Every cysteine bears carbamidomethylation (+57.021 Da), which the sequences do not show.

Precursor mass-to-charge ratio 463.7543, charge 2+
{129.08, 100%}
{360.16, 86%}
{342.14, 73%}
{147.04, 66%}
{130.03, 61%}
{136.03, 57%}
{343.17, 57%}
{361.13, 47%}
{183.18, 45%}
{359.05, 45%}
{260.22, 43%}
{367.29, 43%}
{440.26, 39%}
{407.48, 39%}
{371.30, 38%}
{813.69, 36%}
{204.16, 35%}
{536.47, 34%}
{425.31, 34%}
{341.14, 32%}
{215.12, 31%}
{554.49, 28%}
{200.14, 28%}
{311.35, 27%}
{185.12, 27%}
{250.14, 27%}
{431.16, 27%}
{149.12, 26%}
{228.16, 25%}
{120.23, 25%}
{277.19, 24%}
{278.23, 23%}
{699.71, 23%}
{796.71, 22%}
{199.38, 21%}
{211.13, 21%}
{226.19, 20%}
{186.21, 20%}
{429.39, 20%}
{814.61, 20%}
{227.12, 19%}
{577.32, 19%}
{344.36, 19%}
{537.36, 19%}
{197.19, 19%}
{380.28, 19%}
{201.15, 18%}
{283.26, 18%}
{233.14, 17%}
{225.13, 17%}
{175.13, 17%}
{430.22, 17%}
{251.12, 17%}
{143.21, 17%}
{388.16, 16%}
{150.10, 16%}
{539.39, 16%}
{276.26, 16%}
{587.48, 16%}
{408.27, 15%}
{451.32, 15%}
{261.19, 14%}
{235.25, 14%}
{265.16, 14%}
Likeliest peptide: EFYNLLK (moderate, 70%); else AETAFFLK (very weak, 15%)
The fragments do not clearly separate these candidates.
Observed mass: 925.494 Da
Assigned peaks (best match): F immonium at 120.23 | y(1)-H2O at 129.08 | Y immonium at 136.03 | y(1) at 147.04 | y(2) at 260.22 | b(2) at 277.19 | b(3) at 440.26

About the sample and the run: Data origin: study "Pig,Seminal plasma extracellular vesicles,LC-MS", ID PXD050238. The sample was prepared from Sus scrofa domesticus. Sample details: strain: Yorkshire; material: seminal plasma extracellular vesicles; extract: ultracentrifugation-isolated vesicles, urea lysis, FASP trypsin digest. Digestion: trypsin. Instrument: Orbitrap Fusion; fragmentation: HCD. MS2 resolution: low (0.5 m/z tolerance).